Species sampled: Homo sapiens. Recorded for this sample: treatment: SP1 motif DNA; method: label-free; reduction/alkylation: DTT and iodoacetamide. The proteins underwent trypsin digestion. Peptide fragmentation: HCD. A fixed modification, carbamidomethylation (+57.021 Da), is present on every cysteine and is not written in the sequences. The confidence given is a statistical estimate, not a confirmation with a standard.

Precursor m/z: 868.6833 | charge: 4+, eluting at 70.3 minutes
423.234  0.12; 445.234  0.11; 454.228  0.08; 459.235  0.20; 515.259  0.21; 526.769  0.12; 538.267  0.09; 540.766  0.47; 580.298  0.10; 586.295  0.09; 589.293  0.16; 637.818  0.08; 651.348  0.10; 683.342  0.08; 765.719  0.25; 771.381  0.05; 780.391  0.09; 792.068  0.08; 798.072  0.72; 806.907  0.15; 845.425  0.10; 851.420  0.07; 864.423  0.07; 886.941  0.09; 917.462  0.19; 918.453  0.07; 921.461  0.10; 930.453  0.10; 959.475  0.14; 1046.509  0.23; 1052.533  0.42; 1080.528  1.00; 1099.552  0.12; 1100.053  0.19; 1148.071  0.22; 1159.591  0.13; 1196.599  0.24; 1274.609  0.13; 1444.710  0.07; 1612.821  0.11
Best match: RKDDAPPHYPPPSTAAASPAGLDLSNGHLDTFR (0.99)
Modified residues: none | Formula: C152H231N45O49 | Matched intensity: 95% | Protein: Zinc finger and BTB domain-containing protein 7B (ZBTB7B, O15156) | Protein positions: 463-495 | Organism: Homo sapiens | Measured neutral mass: 3470.704 Da | Order not fixed by the main ion series: R1-D4, P12-A15, P19-A20, G21-L22, G27-H28, T31-R33
Fragment annotation: b9 (1080.528) | y24^3+ (798.072) | b9^2+ (540.766) | a9 (1052.533) | y23^3+ (765.719) | y24^2+ (1196.599) | y9 (1046.509) | y23^2+ (1148.071) | b4 (515.259) | b8^2+ (459.235) | b22^2+ 13C (1100.053) | b8 (917.462) | b10^2+ (589.293) | y15^2+ (806.907) | y8 (959.475) | b11 (1274.609) | y10 (1159.591) | b22^2+ (1099.552) | y3 (423.234) | y15 (1612.821) | b18^2+ (930.453) | y18^2+ (921.461) | y7 (845.425) | y5 (651.348) | y10^2+ (580.298) | y4 (538.267) | b17^2+ (886.941) | b5 (586.295) | b7 (780.391) | int. PPSTA (454.228) | b6 (683.342) | b11^2+ (637.818) | y13 (1444.710) | b16^2+ (851.420) | precursor-NH3^4+ (864.423) | y6-NH3 (771.381)